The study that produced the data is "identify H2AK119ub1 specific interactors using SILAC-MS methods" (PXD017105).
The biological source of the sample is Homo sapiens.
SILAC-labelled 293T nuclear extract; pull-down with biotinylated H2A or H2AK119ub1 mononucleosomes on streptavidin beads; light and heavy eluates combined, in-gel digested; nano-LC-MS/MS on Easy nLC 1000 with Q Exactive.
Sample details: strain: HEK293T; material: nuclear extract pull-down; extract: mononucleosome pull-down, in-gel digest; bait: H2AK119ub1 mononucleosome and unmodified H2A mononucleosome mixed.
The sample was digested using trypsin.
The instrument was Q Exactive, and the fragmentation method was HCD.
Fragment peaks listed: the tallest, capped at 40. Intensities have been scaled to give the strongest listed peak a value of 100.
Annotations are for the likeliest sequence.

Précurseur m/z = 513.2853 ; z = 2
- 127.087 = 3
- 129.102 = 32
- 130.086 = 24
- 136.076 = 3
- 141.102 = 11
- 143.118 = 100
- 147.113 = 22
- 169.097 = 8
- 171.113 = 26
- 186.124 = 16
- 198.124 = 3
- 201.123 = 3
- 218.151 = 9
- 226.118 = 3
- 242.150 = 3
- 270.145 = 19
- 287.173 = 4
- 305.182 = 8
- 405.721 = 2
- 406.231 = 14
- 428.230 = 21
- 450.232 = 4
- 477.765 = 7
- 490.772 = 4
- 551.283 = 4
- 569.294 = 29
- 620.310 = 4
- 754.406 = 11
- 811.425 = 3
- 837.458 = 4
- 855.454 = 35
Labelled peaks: 147.113 -> y1 +K, 218.151 -> y2 +A, 305.182 -> y3 +S, 406.231 -> y4 +T, 569.294 -> y5 +Y, 754.406 -> y6 +K(cam), 855.454 -> y7 +T, 428.230 -> y7^2, 477.765 -> y8^2 +V, 171.113 -> b2 +AV, 129.102 -> y1-H2O, 130.086 -> y1-NH3, 201.123 -> y2-NH3, 287.173 -> y3-H2O, 551.283 -> y5-H2O, 837.458 -> y7-H2O, 143.118 -> a2, 450.232 -> internal TK(cam)Y, 136.076 -> Y immonium
Best match: AVTK(cam)YTSAK, 90%
Cleavages seen: 8 of 8